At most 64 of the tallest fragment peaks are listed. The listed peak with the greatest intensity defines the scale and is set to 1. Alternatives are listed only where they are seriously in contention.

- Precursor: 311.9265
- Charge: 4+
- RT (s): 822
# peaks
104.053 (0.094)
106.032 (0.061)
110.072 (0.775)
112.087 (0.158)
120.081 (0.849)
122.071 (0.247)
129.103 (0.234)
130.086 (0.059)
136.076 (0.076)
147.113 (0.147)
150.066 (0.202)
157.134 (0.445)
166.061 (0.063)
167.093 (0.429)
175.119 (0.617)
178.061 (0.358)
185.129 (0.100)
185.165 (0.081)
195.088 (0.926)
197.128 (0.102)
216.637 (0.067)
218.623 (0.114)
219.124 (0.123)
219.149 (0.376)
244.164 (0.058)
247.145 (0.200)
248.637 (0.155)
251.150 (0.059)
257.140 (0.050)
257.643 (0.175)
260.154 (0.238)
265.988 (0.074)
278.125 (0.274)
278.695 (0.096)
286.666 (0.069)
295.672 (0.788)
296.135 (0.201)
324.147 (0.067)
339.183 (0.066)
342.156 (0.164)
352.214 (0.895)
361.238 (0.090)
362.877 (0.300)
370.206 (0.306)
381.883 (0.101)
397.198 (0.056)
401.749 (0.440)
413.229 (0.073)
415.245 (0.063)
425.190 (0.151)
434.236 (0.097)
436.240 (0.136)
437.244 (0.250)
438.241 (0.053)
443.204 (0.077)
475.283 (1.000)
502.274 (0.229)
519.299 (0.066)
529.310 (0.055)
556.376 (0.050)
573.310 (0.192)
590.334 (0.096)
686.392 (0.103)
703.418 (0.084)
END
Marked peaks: 110.072: imm. H, 112.087: imm. R-NH3, 120.081: imm. F, 157.134: internal-LA-CO, 167.093: internal-GH-CO, 175.119: y1, 185.129: internal-LA, 195.088: internal-GH, 216.637: y3^2+, 219.149: internal-FV-CO, 247.145: internal-FV, 251.150: y4-H2O^2+, 260.154: y4^2+, 278.125: b3-H2O, 286.666: y5-H2O^2+, 295.672: y5^2+, 296.135: b3, 342.156: internal-GHF, 352.214: y6^2+, 362.877: y9^3+, 381.883: y10^3+, 401.749: y7^2+, 415.245: y3-NH3, 425.190: b4-H2O, 443.204: b4, 475.283: y8^2+, 502.274: y4-NH3, 519.299: y4, 573.310: y5-NH3, 590.334: y5, 686.392: y6-NH3, 703.418: y6
Suggested sequence: TGHFVLASTRR 99%
Formula: C54H89N19O15; Precursor error: -1.3 ppm; Matched intensity: 73%; Cleavages seen: 9 of 10; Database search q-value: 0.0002; Organism: Salmo salar; Precursor neutral mass: 1243.677 Da; Order taken from the database: T9-R10

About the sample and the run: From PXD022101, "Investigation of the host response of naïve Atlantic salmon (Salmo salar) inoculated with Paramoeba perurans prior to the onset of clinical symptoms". Source organism: Salmo salar. Experimental condition: material: blood serum. Enzyme used for proteolysis: trypsin. Fragmentation by HCD; spectra measured on Q Exactive.